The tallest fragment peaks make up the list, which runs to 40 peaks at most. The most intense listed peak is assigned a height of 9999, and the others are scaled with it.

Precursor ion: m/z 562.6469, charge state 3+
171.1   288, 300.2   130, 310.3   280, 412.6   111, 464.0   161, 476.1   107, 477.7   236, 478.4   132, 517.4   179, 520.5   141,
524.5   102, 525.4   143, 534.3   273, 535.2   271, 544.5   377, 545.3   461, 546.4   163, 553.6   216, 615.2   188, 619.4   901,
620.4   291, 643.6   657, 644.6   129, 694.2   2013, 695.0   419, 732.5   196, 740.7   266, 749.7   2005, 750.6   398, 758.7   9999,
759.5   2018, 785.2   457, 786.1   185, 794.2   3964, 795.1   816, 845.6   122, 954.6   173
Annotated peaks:
mz,ion
619.4,y5+
310.3,y5++
643.6,y11++
694.2,y12++ +T
758.7,y13++ +E
794.2,y14++ +A
171.1,b2+ +VA
477.7,b9++
534.3,b10++ +I
749.7,y13-H2O++ or y13-NH3++
620.4,y5+ 13C
Top candidate: VAETGVHFLIPFLDK
P(correct): 99%
PTMs: none
Elemental formula: C81H124N18O21
Calculated monoisotopic mass: 1684.9188 Da
Precursor mass error: +0.0 ppm
Bonds covered: 6 of 14
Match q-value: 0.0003
Precursor neutral mass: 1684.919 Da

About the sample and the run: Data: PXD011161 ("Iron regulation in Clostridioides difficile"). Species of origin: Clostridioides difficile 050-P50-2011. The study examines how Clostridioides difficile adapts to iron limitation and what role the ferric uptake regulator Fur plays, using transcriptomics, proteomics and metabolomics. Wild type and a fur mutant were grown in minimal medium with low (0.2 µM) or high (15 µM) iron and harvested in exponential phase. Recorded for this sample: material: cells (cytoplasmic proteome); genotype: wild type; treatment: high iron; dose: 15 µM iron; time: exponential growth phase; medium: Clostridium difficile minimal medium (CDMM). Cleavage enzyme: trypsin. The instrument was LTQ Orbitrap Elite, and the fragmentation method was CID. Low-resolution MS/MS; allow 0.5 m/z on fragment masses.